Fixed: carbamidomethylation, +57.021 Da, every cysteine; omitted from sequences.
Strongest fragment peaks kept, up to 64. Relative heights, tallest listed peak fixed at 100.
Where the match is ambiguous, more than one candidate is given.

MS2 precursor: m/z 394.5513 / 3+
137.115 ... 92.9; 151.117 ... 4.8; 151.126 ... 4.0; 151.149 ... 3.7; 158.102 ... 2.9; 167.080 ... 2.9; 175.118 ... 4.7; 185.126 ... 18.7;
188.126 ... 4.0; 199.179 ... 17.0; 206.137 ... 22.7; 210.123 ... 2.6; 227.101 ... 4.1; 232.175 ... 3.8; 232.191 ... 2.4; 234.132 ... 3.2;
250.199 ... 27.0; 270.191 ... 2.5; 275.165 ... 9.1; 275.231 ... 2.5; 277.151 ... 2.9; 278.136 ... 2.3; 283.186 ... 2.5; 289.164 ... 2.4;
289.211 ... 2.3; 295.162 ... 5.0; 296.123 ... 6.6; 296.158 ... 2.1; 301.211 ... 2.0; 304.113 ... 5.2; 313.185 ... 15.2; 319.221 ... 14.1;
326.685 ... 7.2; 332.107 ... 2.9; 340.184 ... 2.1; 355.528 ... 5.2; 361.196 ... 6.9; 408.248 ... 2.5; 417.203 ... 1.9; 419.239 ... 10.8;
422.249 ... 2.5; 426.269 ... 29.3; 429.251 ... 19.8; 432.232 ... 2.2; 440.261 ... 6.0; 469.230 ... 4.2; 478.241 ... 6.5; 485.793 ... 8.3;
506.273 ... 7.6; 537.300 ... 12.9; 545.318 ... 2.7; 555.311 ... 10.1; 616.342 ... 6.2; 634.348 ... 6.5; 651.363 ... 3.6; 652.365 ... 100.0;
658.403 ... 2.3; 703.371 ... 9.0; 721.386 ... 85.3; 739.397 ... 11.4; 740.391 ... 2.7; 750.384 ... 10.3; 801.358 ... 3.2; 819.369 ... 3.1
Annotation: 185.13 y1 +R[Label:13C(6)15N(4)]; 313.19 y2 +Q; 426.27 y3 +I; 555.31 y4 +E; 652.37 y5 +P; 326.69 y5++; 819.37 y6 +S[Phospho]; 478.24 y7++ +K[Label:13C(6)15N(2)]; 296.16 y2-NH3; 537.30 y4-H2O; 634.35 y5-H2O; 721.39 y6-H3PO4; 801.36 y6-H2O; 361.20 y6-H3PO4++; 429.25 y7-H3PO4++; 469.23 y7-H2O++; 485.79 y8-H3PO4++; 658.40 b6-H3PO4; 199.18 a2; 227.10 PE internal; 250.20 LK[Label:13C(6)15N(2)] internal; 304.11 K[Label:13C(6)15N(2)]S[Phospho] internal; 340.18 PEI internal; 417.20 LK[Label:13C(6)15N(2)]S[Phospho] internal
Putative peptide: ILK[Label:13C(6)15N(2)]S[Phospho]PEIQR[Label:13C(6)15N(4)] [0.99]
PTMs: a heavy SILAC label on K3, phosphorylation on S4 and a heavy SILAC label on R9
Matched intensity: 58%
Source protein: Large ribosomal subunit protein uL4 (RPL4, P36578)
Organism: Homo sapiens
Residues whose order the peaks leave open: none

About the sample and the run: The biological material was derived from Homo sapiens. The data come from Orbitrap Fusion.